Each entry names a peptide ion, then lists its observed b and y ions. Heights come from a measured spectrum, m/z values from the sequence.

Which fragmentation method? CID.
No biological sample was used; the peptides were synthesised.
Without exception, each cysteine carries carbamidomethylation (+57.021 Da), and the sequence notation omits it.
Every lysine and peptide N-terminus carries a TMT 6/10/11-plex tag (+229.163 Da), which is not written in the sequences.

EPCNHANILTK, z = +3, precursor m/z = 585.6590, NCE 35
(359.213 9) (b1)
(376.276 22) (y1)
(434.203 53) (b5++)
(456.266 11) (b2)
(469.721 53) (b6++)
(477.323 64) (y2)
(513.319 17) (y7++)
(526.743 100) (b7++)
(570.340 7) (y8++)
(590.407 33) (y3)
(616.296 3) (b3)
(639.827 34) (b9++)
(690.351 7) (b10++)
(698.882 11) (y10++)
(703.492 25) (y4)
(730.339 19) (b4)
(817.534 50) (y5)
(867.398 7) (b5)
(888.572 14) (y6)
(938.435 2) (b6)

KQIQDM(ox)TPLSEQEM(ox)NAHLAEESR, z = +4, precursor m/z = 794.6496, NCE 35
(262.151 22) (y2)
(391.194 11) (y3)
(421.212 11) (y7++)
(478.818 11) (b4++)
(520.236 11) (y4)
(536.332 100) (b5++)
(587.428 11) (b1)
(591.273 56) (y5)
(609.849 11) (b6++)
(619.620 11) (y16+++)
(651.791 11) (y11++)
(660.373 56) (b7++)
(704.357 44) (y6)
(765.442 22) (b9++)
(808.958 11) (b10++)
(824.747 33) (b17+++)
(841.416 100) (y7)
(862.442 22) (b18+++)
(863.723 22) (y22+++)
(873.479 33) (b11++)
(886.121 11) (b19+++)
(912.453 22) (y8)
(928.926 67) (y16++)
(937.508 11) (b12++)
(972.149 100) (b21+++)
(1002.030 33) (b13++)
(1026.496 22) (y9)
(1052.967 22) (y18++)
(1168.087 22) (b16++)

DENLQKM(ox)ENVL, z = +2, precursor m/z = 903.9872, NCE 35
(345.213 29) (y3)
(593.845 29) (b6++)
(701.367 14) (b4)
(731.892 43) (y10++)
(788.906 100) (b9++)
(829.425 43) (b5)
(838.440 86) (b10++)

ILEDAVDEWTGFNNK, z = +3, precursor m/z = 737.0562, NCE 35
(302.684 3) (y3++)
(343.254 4) (b1)
(376.276 49) (y1)
(404.729 9) (y5++)
(455.253 18) (y6++)
(456.338 12) (b2)
(490.319 50) (y2)
(548.293 18) (y7++)
(585.381 3) (b3)
(604.362 88) (y3)
(612.814 3) (y8++)
(670.328 19) (y9++)
(700.408 24) (b4)
(719.862 25) (y10++)
(751.430 24) (y4)
(771.445 18) (b5)
(808.451 100) (y5)
(870.513 43) (b6)
(909.499 51) (y6)
(933.957 3) (y14++)
(985.540 25) (b7)
(1095.578 6) (y7)
(1114.583 81) (b8)
(1224.621 1) (y8)
(1300.662 32) (b9)
(1339.648 1) (y9)
(1401.710 9) (b10)
(1458.731 3) (b11)

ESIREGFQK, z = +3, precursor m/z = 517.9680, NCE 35
(252.671 3) (y2++)
(326.205 3) (y3++)
(358.219 24) (b4++)
(359.213 14) (b1)
(376.276 48) (y1)
(422.740 14) (b5++)
(446.245 14) (b2)
(451.251 7) (b6++)
(497.288 7) (y6++)
(504.334 48) (y2)
(524.785 3) (b7++)
(553.830 7) (y7++)
(559.329 17) (b3)
(588.814 14) (b8++)
(597.346 100) (y8++)
(651.403 10) (y3)
(708.424 21) (y4)
(837.467 14) (y5)

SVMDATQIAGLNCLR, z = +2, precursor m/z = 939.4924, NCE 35
(288.203 1) (y2)
(317.202 9) (b1)
(416.271 11) (b2)
(448.234 2) (y3)
(458.755 1) (y8++)
(547.311 13) (b3)
(562.277 7) (y4)
(573.308 1) (y10++)
(662.338 100) (b4)
(675.361 4) (y5)
(731.861 2) (y13++)
(732.382 22) (y6)
(733.375 22) (b5)
(781.395 2) (y14++)
(803.419 34) (y7)
(834.423 14) (b6)
(916.503 29) (y8)
(962.481 22) (b7)
(1044.562 13) (y9)
(1075.566 24) (b8)
(1145.609 20) (y10)
(1146.603 29) (b9)
(1203.624 8) (b10)
(1216.647 100) (y11)
(1316.708 9) (b11)
(1331.674 21) (y12)
(1430.751 4) (b12)
(1462.714 21) (y13)
(1561.782 11) (y14)
(1590.782 2) (b13)
(1703.866 6) (b14)

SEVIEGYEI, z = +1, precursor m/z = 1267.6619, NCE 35
(446.245 23) (b2)
(545.313 33) (b3)
(658.397 40) (b4)
(787.440 68) (b5)
(844.461 43) (b6)
(1007.525 74) (b7)
(1136.567 100) (b8)

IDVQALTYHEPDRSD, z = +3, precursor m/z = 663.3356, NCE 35
(221.077 1) (y2)
(295.132 1) (y5++)
(343.254 17) (b1)
(359.654 1) (y6++)
(377.178 15) (y3)
(428.183 25) (y7++)
(458.281 23) (b2)
(492.205 8) (y4)
(509.715 10) (y8++)
(557.350 19) (b3)
(560.239 15) (y9++)
(589.258 100) (y5)
(616.781 6) (y10++)
(635.853 83) (b9++)
(652.299 25) (y11++)
(685.408 23) (b4)
(700.375 89) (b10++)
(716.329 2) (y12++)
(718.300 45) (y6)
(748.901 3) (b11++)
(756.445 41) (b5)
(765.863 18) (y13++)
(806.414 30) (b12++)
(823.376 11) (y14++)
(855.359 47) (y7)
(869.529 22) (b6)
(884.465 3) (b13++)
(927.981 5) (b14++)
(970.577 20) (b7)
(1018.422 13) (y8)
(1119.470 9) (y9)
(1133.640 8) (b8)
(1232.554 2) (y10)
(1303.591 2) (y11)

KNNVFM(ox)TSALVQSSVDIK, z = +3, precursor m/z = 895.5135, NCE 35
(376.276 26) (y1)
(489.360 17) (y2)
(503.293 4) (y7++)
(531.329 4) (b5++)
(587.428 7) (b1)
(604.387 17) (y3)
(609.369 4) (y9++)
(644.887 4) (y10++)
(655.371 11) (b7++)
(688.403 7) (y11++)
(698.887 15) (b8++)
(703.455 13) (y4)
(734.405 37) (b9++)
(738.927 7) (y12++)
(790.487 57) (y5)
(812.445 13) (y13++)
(815.514 15) (b3)
(840.481 96) (b11++)
(877.519 100) (y6)
(885.979 48) (y14++)
(904.511 22) (b12++)
(914.582 7) (b4)
(935.513 9) (y15++)
(948.027 22) (b13++)
(991.543 9) (b14++)
(992.535 9) (y16++)
(1005.578 26) (y7)
(1041.077 20) (b15++)
(1049.556 7) (y17++)
(1061.651 4) (b5)
(1098.590 41) (b16++)
(1104.646 17) (y8)
(1155.132 26) (b17++)
(1208.686 4) (b6)
(1217.730 9) (y9)
(1288.767 4) (y10)
(1375.799 4) (y11)
(1467.803 2) (b9)
(1476.847 2) (y12)
(1580.887 2) (b10)

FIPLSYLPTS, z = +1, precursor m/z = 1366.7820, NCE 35
(490.323 19) (b2)
(700.460 7) (b4)
(787.492 13) (b5)
(877.467 25) (y8)
(950.555 40) (b6)
(990.551 7) (y9)
(1063.639 100) (b7)
(1160.692 2) (b8)
(1261.739 16) (b9)

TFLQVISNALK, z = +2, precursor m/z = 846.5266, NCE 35
(331.218 15) (b1)
(376.276 40) (y1)
(478.286 32) (b2)
(489.360 27) (y2)
(560.397 19) (y3)
(591.370 36) (b3)
(674.440 54) (y4)
(681.421 2) (y10++)
(719.429 93) (b4)
(761.472 100) (y5)
(818.497 94) (b5)
(874.556 87) (y6)
(931.581 57) (b6)
(973.624 47) (y7)
(1018.613 36) (b7)
(1101.683 33) (y8)
(1132.656 17) (b8)
(1203.693 23) (b9)
(1214.767 24) (y9)
(1316.778 21) (b10)
(1361.835 20) (y10)